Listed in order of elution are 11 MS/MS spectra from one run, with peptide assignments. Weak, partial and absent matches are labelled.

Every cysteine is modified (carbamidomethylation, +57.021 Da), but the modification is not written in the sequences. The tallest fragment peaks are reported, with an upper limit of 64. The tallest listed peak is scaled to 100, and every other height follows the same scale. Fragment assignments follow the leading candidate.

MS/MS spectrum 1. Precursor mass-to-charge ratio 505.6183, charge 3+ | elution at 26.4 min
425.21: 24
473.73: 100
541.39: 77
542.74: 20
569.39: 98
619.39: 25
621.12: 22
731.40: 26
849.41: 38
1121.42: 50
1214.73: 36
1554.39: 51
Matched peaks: y8 at 849.41, y8²⁺ at 425.21, y9²⁺ +P at 473.73, b5 at 569.39
Peptide candidates: {"RTVIVPPEAGYGQK": 0.60, "something unlisted": 0.40}

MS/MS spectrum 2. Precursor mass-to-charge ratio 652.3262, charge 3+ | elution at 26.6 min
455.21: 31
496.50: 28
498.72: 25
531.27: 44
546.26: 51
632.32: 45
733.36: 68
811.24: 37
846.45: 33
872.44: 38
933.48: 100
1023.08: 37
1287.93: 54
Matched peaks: y6 at 531.27, y7 +T at 632.32, y8 +T at 733.36, y9 +L at 846.45, y10 +S at 933.48, b9²⁺ at 455.21, b11-H2O²⁺ at 546.26
Peptide candidates: {"DDLGKGGHELSLTTGNAGGR": 0.90}
Share of listed intensity explained: 63%; Stretches of unproven order: D1-E9, G15-R20

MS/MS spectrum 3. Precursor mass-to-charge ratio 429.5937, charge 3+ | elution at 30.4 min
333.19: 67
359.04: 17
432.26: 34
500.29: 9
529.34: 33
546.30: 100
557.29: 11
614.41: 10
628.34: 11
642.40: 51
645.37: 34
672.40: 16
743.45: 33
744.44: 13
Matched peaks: y3 +ASR at 333.19, y4 +V at 432.26, y5 +N at 546.30, y6 +V at 645.37, b6 at 642.40, a6 at 614.41
Peptide candidates: {"GKVMLIVNVASR": 0.90}
Share of listed intensity explained: 67%; Stretches of unproven order: G1-I6, A10-R12

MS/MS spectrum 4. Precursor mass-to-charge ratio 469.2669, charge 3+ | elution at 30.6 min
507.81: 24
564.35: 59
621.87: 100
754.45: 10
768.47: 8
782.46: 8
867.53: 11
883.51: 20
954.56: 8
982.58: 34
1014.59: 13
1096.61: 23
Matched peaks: y9 at 1014.59, y9²⁺ at 507.81, y10²⁺ +L at 564.35, y11²⁺ +D at 621.87
Peptide candidates: {"YDLNGRLLTVNK": 0.90}
Share of listed intensity explained: 62%; Stretches of unproven order: N4-K12

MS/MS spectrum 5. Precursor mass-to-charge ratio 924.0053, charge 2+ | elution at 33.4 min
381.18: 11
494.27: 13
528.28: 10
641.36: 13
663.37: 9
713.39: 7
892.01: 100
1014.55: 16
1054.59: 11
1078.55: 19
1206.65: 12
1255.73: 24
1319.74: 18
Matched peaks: y3 +SM[Oxidation]K at 381.18, y4 +L at 494.27, y10 at 1078.55, y11 +K at 1206.65, y12 +I at 1319.74, b6 at 528.28, b7 +I at 641.36, b11 at 1054.59, y10-CH4SO at 1014.55, y12-CH4SO at 1255.73, parent-CH4SO²⁺ at 892.01
Peptide candidates: {"VGSGQVIKGLDEGILSM[Oxidation]K": 0.90}
Share of listed intensity explained: 94%; Stretches of unproven order: V1-V6, G9-D11, E12-I14, S16-K18

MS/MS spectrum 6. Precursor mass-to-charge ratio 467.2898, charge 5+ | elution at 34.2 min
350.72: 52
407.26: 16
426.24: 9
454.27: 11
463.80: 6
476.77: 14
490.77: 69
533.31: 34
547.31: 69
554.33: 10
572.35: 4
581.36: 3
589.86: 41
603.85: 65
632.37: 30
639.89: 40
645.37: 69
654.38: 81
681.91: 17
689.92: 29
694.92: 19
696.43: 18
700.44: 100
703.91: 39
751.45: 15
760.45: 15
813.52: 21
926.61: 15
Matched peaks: y6 at 700.44, y6²⁺ at 350.72, y7 +L at 813.52, y7²⁺ at 407.26, y8 +I at 926.61, y8²⁺ at 463.80, b8²⁺ at 426.24, b9²⁺ +E at 490.77, b10²⁺ +L at 547.31, b11²⁺ +L at 603.85, b12²⁺ +T at 654.38, b13²⁺ +V at 703.91, b14²⁺ +I at 760.45, b12-H2O²⁺ at 645.37, b13-H2O²⁺ at 694.92, b14-H2O²⁺ at 751.45, PQSLK internal at 554.33
Peptide candidates: {"GALRAERPELLTVILPQSLKK": 0.90}
Share of listed intensity explained: 73%; Stretches of unproven order: G1-P8, P16-K21

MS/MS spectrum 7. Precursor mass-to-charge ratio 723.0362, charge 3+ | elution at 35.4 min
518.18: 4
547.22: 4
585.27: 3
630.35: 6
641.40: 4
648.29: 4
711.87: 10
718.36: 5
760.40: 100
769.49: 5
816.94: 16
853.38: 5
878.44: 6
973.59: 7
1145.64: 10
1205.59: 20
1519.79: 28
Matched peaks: nothing assigned
Peptide candidates: unknown

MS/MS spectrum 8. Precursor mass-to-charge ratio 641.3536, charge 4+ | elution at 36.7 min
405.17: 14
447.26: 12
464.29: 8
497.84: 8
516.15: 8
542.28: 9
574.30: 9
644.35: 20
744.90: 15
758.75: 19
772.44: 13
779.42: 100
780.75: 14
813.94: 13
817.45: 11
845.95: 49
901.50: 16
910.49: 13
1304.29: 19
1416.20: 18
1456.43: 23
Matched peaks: y5 at 644.35, y6 +K at 772.44, y7 +E at 901.50, y9²⁺ +M[Oxidation]V at 574.30, y12²⁺ +LLD at 744.90, y14²⁺ +TT at 845.95, y20³⁺ at 779.42, b20³⁺ at 758.75, TSTD internal at 405.17
Peptide candidates: {"LLTSTDIKTTLLDM[Oxidation]VEKNQINR": 0.90}
Share of listed intensity explained: 62%; Stretches of unproven order: T3-K8, L11-D13, M14-V15, N18-I20, N21-R22

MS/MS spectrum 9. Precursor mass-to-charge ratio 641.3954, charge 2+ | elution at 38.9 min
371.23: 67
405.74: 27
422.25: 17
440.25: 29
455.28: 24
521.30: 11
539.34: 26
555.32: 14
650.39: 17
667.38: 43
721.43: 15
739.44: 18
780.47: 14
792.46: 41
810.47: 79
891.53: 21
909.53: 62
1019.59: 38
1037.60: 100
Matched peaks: b3 +EKI at 371.23, b5 +PS at 555.32, b7 +IA at 739.44, b8 +A at 810.47, b8²⁺ at 405.74, b9 +V at 909.53, b9²⁺ at 455.28, b10 +Q at 1037.60, b6-H2O at 650.39, b7-H2O at 721.43, b8-H2O at 792.46, b9-H2O at 891.53, b10-H2O at 1019.59, PSIAA internal at 440.25
Peptide candidates: {"EKIPSIAAVQLI": 0.99}
Share of listed intensity explained: 83%; Stretches of unproven order: E1-I3, P4-S5, I6-A7

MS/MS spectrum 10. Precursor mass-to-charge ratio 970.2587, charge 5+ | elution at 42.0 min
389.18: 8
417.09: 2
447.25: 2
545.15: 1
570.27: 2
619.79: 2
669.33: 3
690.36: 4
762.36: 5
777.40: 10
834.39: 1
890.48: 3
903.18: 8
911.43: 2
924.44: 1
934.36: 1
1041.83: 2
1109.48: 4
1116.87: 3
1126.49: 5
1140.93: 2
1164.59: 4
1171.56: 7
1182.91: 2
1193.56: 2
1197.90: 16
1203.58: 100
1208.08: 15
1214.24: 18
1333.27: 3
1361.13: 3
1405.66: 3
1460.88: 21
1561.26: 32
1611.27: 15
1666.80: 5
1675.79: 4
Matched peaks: nothing assigned
Peptide candidates: no reliable match

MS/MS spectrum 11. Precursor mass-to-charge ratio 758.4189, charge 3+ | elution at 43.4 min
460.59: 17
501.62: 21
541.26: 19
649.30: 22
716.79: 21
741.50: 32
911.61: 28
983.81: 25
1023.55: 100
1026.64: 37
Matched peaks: y7 at 741.50, y9 +GI at 911.61, y10 +D at 1026.64, y18²⁺ at 1023.55
Peptide candidates: {"VQFSDLWDQKDGIAAVVLLR": 0.60, "something unlisted": 0.40}

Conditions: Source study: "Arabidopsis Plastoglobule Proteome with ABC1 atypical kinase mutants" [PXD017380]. Derived from Arabidopsis thaliana. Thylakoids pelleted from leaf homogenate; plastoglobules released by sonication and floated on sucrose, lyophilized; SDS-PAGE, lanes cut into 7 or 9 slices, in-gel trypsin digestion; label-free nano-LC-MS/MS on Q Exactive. Recorded for this sample: strain: Col-0; time: 2.5 weeks growth; medium: soil, 16 hour photoperiod. The enzyme used for digestion was trypsin. Recorded on Q Exactive.